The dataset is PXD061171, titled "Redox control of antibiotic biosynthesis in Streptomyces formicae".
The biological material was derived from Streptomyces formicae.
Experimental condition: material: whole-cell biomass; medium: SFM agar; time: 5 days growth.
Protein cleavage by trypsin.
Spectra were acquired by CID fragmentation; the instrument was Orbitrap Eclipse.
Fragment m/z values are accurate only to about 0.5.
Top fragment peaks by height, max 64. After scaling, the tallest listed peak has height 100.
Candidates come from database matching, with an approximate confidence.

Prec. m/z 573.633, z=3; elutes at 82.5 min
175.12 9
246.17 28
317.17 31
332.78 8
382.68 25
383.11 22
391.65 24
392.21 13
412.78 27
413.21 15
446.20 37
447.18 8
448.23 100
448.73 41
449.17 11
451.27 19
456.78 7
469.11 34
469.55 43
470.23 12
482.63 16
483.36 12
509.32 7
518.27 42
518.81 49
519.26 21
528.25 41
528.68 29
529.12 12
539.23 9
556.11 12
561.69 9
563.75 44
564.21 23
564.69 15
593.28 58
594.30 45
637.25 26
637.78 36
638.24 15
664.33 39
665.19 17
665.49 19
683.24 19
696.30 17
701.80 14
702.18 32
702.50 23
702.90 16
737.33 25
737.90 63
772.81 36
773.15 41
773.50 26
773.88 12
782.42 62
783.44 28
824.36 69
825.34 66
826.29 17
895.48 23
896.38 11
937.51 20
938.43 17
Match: [TMTpro]-YGGTVLC[Carbamidomethyl]AFEAAR
Confidence in the match: 99%
Alternative assignments: none
Share of listed intensity explained: 51% | Protein: UTP--glucose-1-phosphate uridylyltransferase (KY5_0696c, A0A291Q2M0) | Residues: 156-168 | Order taken from the database: Y1-T4
Peaks accounted for:
175.12 9 y1
246.17 28 y2
317.17 31 y3
332.78 8 y6^2
382.68 25 unknown
383.11 22 unknown
391.65 24 unknown
392.21 13 unknown
412.78 27 y7^2
413.21 15 unknown
446.20 37 y4
447.18 8 y4+i
448.23 100 b6^2
448.73 41 unknown
449.17 11 unknown
451.27 19 unknown
456.78 7 unknown
469.11 34 unknown
469.55 43 y8^2
470.23 12 unknown
482.63 16 unknown
483.36 12 unknown
509.32 7 unknown
518.27 42 unknown
518.81 49 y9^2
519.26 21 unknown
528.25 41 b7^2
528.68 29 unknown
529.12 12 unknown
539.23 9 unknown
556.11 12 unknown
561.69 9 unknown
563.75 44 b8^2
564.21 23 unknown
564.69 15 unknown
593.28 58 y5
594.30 45 unknown
637.25 26 unknown
637.78 36 b9^2
638.24 15 unknown
664.33 39 y6
665.19 17 y6+i
665.49 19 unknown
683.24 19 unknown
696.30 17 unknown
701.80 14 unknown
702.18 32 b10^2
702.50 23 unknown
702.90 16 unknown
737.33 25 b11^2
737.90 63 unknown
772.81 36 unknown
773.15 41 b12^2
773.50 26 unknown
773.88 12 unknown
782.42 62 b5
783.44 28 b5+i
824.36 69 y7
825.34 66 unknown
826.29 17 unknown
895.48 23 b6
896.38 11 b6+i
937.51 20 y8
938.43 17 unknown